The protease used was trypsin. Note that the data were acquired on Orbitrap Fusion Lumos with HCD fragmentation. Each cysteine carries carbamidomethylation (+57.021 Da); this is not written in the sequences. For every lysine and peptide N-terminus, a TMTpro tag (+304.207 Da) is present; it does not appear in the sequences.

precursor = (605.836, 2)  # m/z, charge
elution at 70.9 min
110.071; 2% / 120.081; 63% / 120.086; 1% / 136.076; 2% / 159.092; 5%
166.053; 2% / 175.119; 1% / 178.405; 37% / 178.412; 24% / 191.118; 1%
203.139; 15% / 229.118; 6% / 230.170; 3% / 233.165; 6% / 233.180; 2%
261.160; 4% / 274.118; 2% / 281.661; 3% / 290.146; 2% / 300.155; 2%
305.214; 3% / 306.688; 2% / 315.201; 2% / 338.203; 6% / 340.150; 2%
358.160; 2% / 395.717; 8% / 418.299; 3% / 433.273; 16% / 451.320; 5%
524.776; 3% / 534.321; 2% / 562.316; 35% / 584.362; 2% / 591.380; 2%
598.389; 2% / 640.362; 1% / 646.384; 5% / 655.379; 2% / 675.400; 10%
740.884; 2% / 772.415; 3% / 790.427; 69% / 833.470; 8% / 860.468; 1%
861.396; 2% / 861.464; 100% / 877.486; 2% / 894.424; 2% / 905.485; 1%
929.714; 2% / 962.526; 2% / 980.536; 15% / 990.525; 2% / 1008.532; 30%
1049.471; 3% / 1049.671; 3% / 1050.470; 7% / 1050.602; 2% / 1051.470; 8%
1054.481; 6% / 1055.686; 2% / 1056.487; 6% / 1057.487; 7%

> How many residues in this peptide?
Its length is 8 residues.

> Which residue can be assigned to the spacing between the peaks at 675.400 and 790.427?
A gap of 115.027 fits aspartate (D), residue mass 115.027.

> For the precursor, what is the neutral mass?
Subtract 1.00728 from the m/z and multiply the result by 2: 1209.657 Da.

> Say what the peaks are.
861.464 → b5
790.427 → b4
120.081 → F immonium
562.316 → b2
1008.532 → b6
433.273 → b1
203.139 → y2
980.536 → a6
675.400 → b3
833.470 → a5
229.118 → int. LD
233.165 → int. FL-CO
261.160 → int. FL
305.214 → cleaved tag
772.415 → b4-H2O
358.160 → int. ELD
340.150 → int. ELD-H2O
534.321 → a2
990.525 → b6-H2O
300.155 → int. LDA

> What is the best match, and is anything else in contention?
1. QELDAFLA - 99%